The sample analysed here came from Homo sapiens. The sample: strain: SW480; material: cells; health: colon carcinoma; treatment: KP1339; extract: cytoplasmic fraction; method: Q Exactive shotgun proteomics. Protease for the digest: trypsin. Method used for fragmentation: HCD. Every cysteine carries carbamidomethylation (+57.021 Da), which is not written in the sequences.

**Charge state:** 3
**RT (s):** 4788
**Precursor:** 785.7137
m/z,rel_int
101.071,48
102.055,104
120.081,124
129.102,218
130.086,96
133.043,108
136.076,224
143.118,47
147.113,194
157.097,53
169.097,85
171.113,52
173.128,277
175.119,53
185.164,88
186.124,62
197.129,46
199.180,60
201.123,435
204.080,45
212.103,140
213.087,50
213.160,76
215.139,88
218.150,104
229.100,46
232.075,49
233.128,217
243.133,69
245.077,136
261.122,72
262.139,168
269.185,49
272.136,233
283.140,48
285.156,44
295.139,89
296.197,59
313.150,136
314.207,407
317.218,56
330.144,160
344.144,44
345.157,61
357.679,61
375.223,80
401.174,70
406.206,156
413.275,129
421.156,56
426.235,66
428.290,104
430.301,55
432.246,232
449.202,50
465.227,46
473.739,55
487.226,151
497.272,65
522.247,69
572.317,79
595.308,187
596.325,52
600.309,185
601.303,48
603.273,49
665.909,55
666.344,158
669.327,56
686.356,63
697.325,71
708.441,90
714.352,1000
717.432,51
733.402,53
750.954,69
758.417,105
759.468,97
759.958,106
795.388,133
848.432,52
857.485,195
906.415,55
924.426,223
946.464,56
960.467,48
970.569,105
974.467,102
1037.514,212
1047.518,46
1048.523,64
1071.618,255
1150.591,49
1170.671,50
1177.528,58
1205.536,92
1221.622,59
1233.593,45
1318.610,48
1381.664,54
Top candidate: RN(deam)GTGINPYCALIEEAYGLDK
Estimated confidence: firm
Chemical formula: C102H159N27O35S; Precursor mass error: -0.8 ppm; Intensity explained: 45%; Bond coverage: 16 of 20; Precursor neutral mass: 2354.119 Da; Order taken from the database: R1-N2, G3-G5, C10-A11
Matched peaks: 102.06 [immonium E], 129.10 [y1-H2O], 130.09 [y1-NH3], 133.04 [immonium C(cam)], 136.08 [immonium Y], 147.11 [y1], 262.14 [y2], 272.14 [b2], 285.16 [int(GIN)], 345.16 [int(CAL)], 357.68 [b7^2], 375.22 [y3], 406.21 [b8^2], 421.16 [int(PYC)], 432.25 [y4], 449.20 [int(YGLD)], 487.23 [b5], 572.32 [a6], 595.31 [y5], 600.31 [b6], 603.27 [b11^2], 666.34 [y6], 686.36 [a7], 697.33 [b7-NH3], 714.35 [b7], 795.39 [y7], 906.42 [y8-H2O], 924.43 [y8], 974.47 [b9], 1037.51 [y9], 1150.59 [y10], 1205.54 [b11], 1318.61 [b12], 1381.66 [y12]